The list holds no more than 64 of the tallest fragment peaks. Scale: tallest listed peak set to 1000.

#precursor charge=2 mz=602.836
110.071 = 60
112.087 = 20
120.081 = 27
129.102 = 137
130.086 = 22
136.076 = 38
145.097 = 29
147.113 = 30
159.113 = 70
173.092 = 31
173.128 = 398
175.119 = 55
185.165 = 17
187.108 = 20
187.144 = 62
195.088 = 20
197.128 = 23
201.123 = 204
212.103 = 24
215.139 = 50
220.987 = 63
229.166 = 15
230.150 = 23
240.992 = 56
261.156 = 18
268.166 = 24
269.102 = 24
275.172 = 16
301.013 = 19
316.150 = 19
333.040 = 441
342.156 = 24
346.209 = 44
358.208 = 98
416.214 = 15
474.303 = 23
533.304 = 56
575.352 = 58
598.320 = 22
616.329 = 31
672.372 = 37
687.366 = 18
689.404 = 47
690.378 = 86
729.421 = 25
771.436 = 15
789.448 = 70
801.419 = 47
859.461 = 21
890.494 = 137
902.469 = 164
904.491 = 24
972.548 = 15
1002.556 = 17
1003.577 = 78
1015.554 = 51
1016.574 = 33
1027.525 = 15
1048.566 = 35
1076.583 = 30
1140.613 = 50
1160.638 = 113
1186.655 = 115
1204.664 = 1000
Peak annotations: 175.119 = y(1) +R, 533.304 = y(5), 689.404 = y(6) +R, 173.092 = b(2) +AT, 672.372 = b(6), 801.419 = y(7)-NH3, 902.469 = y(8)-NH3, 1015.554 = y(9)-NH3, 268.166 = b(3)-H2O, 145.097 = a(2), 1204.664 = p, 112.087 = imm. R-NH3
Sequences that fit:
  ATITERGITSR, 0.90
Chemical formula: C49H89N17O18; Backbone bonds with an ion: 4 of 10; Protein: ER membrane protein complex subunit 1 (EMC1, Q8N766); Order not shown by the fragments: A1-T2, I3-E5, G7-S10
Another precursor seems to contribute: TVITVDTKAAGK (2+), giving 147.113 = y(1), 201.123 = b(2), 275.172 = y(3), 346.209 = y(4), 474.303 = y(5), 575.352 = y(6), 690.378 = y(7), 789.448 = y(8), 890.494 = y(9), 1003.577 = y(10)

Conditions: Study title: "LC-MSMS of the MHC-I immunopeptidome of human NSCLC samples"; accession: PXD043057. Sampled organism(s): Homo sapiens. Recorded for this sample: material: lung tumor tissue; clinical group: non-small cell lung carcinoma; extract: MHC class I immunoprecipitation (W6/32), eluted peptides. The spectra come from peptides that were not subjected to protease digestion. Mass spectrometer: orbitrap.